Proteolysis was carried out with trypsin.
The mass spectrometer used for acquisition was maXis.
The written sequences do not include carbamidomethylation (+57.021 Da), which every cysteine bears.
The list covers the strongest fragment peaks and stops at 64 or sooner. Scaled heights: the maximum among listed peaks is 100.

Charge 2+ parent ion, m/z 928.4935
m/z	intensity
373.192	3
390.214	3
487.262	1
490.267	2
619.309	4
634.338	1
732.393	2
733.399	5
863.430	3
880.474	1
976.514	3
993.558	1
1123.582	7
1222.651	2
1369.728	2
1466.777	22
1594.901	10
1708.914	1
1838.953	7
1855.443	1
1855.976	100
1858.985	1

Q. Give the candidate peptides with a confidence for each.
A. FNKPFVFLMIEQNTK - 0.99

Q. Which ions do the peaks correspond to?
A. b3-NH3 (373.192); b3 (390.214); b4 (487.262); y4 (490.267); y5 (619.309); b5 (634.338); y6 (732.393); b6 (733.399); y7 (863.430); b7 (880.474); y8 (976.514); b8 (993.558); y9 (1123.582); y10 (1222.651); y11 (1369.728); y12 (1466.777); y14 (1708.914); precursor (1855.976)